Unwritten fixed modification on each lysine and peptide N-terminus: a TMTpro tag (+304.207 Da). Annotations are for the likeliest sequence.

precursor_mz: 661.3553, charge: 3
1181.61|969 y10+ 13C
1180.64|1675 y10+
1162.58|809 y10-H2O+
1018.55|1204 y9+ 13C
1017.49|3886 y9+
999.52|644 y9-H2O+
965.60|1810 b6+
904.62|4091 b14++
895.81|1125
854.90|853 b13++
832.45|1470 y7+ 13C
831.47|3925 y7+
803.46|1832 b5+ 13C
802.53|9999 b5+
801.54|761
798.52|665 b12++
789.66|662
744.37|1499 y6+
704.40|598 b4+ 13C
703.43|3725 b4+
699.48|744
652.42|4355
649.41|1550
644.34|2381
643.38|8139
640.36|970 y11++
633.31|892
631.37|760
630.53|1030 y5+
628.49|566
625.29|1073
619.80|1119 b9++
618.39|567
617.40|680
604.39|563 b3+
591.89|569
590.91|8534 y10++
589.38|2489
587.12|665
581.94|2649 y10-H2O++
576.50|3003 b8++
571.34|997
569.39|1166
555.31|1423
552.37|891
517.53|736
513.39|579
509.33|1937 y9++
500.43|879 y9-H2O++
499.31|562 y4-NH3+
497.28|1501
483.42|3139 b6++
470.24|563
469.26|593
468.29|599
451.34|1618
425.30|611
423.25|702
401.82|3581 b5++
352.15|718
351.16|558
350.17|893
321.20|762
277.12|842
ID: IADVVYN[Deamidated]ASNNELVR
Chance of being right: 95%
Close rivals: none
Chemical formula: C80[13C]7H141N21[15N]2O29
Precursor mass error: -0.0 ppm
Intensity explained: 61%
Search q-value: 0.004
Protein match: Small ribosomal subunit protein eS8 (RpS8, Q8MLY8)
Protein positions: 78-92
Neutral mass: 1981.044 Da
Order not shown by the fragments: I1-D3, N7-A8, N11-E12

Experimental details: Material from Drosophila melanogaster was analysed. Recorded for this sample: material: larval brain; extract: streptavidin pull-down of biotinylated proteins. Cleaved with trypsin. How were the spectra acquired? On Orbitrap Fusion Lumos, using CID. Expect fragment mass errors of up to 0.5 m/z.